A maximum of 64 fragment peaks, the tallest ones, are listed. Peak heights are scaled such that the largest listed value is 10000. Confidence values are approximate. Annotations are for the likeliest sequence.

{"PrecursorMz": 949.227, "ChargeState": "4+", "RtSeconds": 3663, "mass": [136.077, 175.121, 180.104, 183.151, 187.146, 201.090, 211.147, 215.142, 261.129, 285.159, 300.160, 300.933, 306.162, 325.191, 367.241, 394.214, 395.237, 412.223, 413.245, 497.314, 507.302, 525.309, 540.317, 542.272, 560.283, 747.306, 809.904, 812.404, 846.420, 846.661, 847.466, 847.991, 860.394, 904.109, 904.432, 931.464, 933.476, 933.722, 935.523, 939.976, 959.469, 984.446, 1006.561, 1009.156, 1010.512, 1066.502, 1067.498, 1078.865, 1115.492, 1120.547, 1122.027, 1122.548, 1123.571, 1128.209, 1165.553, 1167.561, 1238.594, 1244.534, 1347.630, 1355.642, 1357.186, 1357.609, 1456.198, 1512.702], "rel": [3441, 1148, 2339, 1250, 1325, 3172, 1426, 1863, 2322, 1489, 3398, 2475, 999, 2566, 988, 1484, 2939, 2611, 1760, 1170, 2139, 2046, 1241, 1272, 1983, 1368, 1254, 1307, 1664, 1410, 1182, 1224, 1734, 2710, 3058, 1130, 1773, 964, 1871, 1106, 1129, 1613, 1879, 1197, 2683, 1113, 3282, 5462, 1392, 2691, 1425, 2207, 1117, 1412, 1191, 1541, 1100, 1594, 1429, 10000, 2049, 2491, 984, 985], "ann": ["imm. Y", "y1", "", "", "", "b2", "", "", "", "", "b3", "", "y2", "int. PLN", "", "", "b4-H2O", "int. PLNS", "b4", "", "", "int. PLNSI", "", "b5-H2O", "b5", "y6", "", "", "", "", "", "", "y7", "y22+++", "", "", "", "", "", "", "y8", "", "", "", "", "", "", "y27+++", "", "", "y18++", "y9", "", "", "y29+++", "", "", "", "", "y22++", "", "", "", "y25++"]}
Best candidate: EAVLM(+15.99)PLNSIPEQLDQLNKEETYYVIC(+57.02)HSGMR
How sure: probable
Not ruled out: n/a
Modified residues: oxidation on M5 and carbamidomethylation on C27 | Theoretical neutral mass: 3792.8161 Da | Cleavages seen: 13 of 31 | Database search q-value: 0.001 | From protein: Rhodanese-like domain-containing protein (CKN69_03540, A0A5F0MGP4) | Residues the ladder does not order: E1-A2, P6-L7, N8-I10, P11-L14, D15-Y23, C27-G30

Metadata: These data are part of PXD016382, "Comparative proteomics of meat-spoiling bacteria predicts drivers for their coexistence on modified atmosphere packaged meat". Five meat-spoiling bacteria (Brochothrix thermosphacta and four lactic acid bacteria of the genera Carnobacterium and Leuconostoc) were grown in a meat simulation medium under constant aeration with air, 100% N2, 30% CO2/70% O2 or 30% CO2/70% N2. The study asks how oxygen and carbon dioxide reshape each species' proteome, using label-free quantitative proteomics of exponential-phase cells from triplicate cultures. Sample conditions: material: bacterial cells; medium: meat simulation medium; time: exponential growth phase. Protease for the digest: trypsin. For these measurements the instrument was Q Exactive HF-X and fragmentation was done by HCD.